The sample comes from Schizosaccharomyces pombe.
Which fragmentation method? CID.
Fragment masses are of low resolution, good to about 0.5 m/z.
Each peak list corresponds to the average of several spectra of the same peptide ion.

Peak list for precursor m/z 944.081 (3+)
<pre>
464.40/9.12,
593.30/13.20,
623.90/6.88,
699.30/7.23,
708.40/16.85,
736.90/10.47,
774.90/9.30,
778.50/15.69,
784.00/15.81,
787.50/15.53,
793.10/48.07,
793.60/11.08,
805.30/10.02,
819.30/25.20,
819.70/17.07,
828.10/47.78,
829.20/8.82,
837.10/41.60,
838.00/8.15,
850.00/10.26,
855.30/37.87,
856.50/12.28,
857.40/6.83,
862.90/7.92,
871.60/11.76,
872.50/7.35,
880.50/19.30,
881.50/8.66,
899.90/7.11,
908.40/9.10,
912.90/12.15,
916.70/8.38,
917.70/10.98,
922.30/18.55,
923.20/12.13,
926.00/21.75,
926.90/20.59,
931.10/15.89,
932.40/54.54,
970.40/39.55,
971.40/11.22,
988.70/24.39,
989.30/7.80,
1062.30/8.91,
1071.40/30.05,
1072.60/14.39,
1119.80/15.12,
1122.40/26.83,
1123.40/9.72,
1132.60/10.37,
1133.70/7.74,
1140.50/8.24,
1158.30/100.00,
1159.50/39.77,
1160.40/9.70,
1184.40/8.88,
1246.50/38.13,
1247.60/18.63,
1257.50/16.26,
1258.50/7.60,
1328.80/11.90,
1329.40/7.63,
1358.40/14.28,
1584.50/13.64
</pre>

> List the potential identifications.
LGHSTIM[Oxidation]VNYNPETVSTDFDEC[Carbamidomethyl]ER, secure

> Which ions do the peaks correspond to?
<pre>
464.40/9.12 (y3),
593.30/13.20 (y4),
623.90/6.88 (b11²⁺),
699.30/7.23 (unknown),
708.40/16.85 (y5),
736.90/10.47 (b13²⁺),
774.90/9.30 (unknown),
778.50/15.69 (b14-H2O²⁺),
784.00/15.81 (unknown),
787.50/15.53 (b14²⁺),
793.10/48.07 (y13²⁺),
793.60/11.08 (unknown),
805.30/10.02 (unknown),
819.30/25.20 (unknown),
819.70/17.07 (unknown),
828.10/47.78 (b15-H2O²⁺),
829.20/8.82 (unknown),
837.10/41.60 (b15²⁺),
838.00/8.15 (unknown),
850.00/10.26 (y14²⁺),
855.30/37.87 (y6),
856.50/12.28 (unknown),
857.40/6.83 (unknown),
862.90/7.92 (unknown),
871.60/11.76 (b16-H2O²⁺),
872.50/7.35 (unknown),
880.50/19.30 (b16²⁺),
881.50/8.66 (unknown),
899.90/7.11 (unknown),
908.40/9.10 (unknown),
912.90/12.15 (unknown),
916.70/8.38 (unknown),
917.70/10.98 (unknown),
922.30/18.55 (unknown),
923.20/12.13 (unknown),
926.00/21.75 (unknown),
926.90/20.59 (unknown),
931.10/15.89 (b17²⁺),
932.40/54.54 (unknown),
970.40/39.55 (y7),
971.40/11.22 (y7 M+1),
988.70/24.39 (b18²⁺ or y16²⁺),
989.30/7.80 (unknown),
1062.30/8.91 (b19²⁺),
1071.40/30.05 (y8),
1072.60/14.39 (y8 M+1),
1119.80/15.12 (b20²⁺),
1122.40/26.83 (unknown),
1123.40/9.72 (unknown),
1132.60/10.37 (b10),
1133.70/7.74 (b10 M+1),
1140.50/8.24 (y9-H2O),
1158.30/100.00 (y9),
1159.50/39.77 (y9 M+1),
1160.40/9.70 (unknown),
1184.40/8.88 (b21²⁺),
1246.50/38.13 (b11),
1247.60/18.63 (b11 M+1),
1257.50/16.26 (y10),
1258.50/7.60 (y10 M+1),
1328.80/11.90 (b23²⁺),
1329.40/7.63 (unknown),
1358.40/14.28 (y11),
1584.50/13.64 (y13)
</pre>

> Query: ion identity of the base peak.
That peak, m/z 1158.30, is y9: the last 9 residues (STDFDECER), charge 1+.

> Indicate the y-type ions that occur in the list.
y3, y4, y5, y6, y7, y8, y9, y10, y11, y13 and y14.

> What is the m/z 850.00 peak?
The ion y14²⁺ accounts for m/z 850.00: the last 14 residues (NPETVSTDFDECER), charge 2+.

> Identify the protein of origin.
Carbamoyl phosphate synthase arginine-specific large chain, mitochondrial (arg4, O94313), residues 661 to 684.